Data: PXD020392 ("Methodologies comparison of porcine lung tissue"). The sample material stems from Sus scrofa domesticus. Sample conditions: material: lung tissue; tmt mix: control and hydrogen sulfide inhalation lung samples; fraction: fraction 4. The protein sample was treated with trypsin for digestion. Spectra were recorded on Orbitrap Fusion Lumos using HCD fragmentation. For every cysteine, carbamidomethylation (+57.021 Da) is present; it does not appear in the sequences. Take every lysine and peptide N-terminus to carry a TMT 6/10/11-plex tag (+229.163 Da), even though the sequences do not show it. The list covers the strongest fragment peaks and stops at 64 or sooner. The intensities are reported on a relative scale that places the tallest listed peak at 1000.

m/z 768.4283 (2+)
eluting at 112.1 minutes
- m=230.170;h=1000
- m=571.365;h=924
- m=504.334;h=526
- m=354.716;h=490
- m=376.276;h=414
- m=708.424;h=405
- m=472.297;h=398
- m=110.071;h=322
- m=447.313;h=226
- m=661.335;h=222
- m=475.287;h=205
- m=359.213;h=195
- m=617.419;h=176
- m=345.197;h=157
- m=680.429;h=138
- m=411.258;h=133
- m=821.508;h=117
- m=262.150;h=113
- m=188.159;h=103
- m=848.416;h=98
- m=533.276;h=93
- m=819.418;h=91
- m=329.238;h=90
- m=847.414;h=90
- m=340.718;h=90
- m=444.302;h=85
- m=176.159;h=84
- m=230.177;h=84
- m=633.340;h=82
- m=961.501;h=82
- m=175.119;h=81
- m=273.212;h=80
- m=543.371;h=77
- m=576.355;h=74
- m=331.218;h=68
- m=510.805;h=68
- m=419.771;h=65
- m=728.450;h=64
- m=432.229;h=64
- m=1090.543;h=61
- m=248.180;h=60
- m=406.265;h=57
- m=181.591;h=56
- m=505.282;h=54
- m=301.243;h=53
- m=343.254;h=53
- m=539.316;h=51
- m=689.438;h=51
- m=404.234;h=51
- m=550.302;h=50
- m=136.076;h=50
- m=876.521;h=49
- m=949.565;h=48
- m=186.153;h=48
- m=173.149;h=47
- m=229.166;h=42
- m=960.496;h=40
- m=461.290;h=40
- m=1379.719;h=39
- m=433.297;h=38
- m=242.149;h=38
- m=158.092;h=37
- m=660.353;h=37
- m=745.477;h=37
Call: DSTQWLEAK (prob. 0.99)
Modifications: only the fixed ones
Formula: C63[13C]8H112N14[15N]2O21
Calculated mass: 1534.8397 Da
Matched intensity: 31%
Bond coverage: 8 of 8
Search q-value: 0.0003
Measured neutral mass: 1534.842 Da
Order taken from the database: none
Interpreted peaks: 230.170: tag ion, 345.197: b1, 376.276: y1, 404.234: a2, 432.229: b2, 447.313: y2, 505.282: a3, 533.276: b3, 576.355: y3, 633.340: a4, 661.335: b4, 689.438: y4, 819.418: a5, 847.414: b5, 848.416: b5 iso1, 960.496: b6